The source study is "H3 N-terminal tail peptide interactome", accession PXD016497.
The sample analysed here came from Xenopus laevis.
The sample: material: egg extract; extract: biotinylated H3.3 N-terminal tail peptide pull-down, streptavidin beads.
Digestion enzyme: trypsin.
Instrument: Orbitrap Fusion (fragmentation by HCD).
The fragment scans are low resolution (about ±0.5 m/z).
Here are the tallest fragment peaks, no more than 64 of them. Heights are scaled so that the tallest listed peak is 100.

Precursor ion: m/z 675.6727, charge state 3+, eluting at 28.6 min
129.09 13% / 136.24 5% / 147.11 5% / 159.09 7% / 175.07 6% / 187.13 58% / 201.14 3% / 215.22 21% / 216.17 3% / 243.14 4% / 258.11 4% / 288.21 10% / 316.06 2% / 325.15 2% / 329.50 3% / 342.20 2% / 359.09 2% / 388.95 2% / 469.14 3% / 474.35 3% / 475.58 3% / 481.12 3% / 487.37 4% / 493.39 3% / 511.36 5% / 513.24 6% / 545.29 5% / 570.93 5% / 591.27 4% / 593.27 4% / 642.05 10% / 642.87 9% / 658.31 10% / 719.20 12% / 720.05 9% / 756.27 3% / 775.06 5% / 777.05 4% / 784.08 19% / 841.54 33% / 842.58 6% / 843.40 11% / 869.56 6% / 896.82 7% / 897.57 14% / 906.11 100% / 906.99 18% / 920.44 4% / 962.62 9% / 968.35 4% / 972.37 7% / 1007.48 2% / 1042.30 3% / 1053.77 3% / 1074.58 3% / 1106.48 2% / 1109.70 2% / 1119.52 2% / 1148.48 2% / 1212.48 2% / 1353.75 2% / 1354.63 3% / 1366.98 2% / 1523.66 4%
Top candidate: TLEDEARTHEGQIQEIR
P(correct): 0.99
Modifications: none; Formula: C83H137N27O32; Theoretical neutral mass: 2023.9923 Da; Share of listed intensity explained: 60%; Bond coverage: 11 of 16; Observed mass: 2023.996 Da; Stretches of unproven order: A6-H9, G11-Q12, Q14-E15
Peaks accounted for: 175.07 -> y1; 187.13 -> a2; 215.22 -> b2; 288.21 -> y2; 316.06 -> a3; 545.29 -> y4; 642.05 -> y16³⁺; 658.31 -> y5; 719.20 -> y12²⁺; 784.08 -> y13²⁺; 841.54 -> y14²⁺; 843.40 -> y7; 869.56 -> b15²⁺; 906.11 -> y15²⁺; 962.62 -> y16²⁺; 972.37 -> y8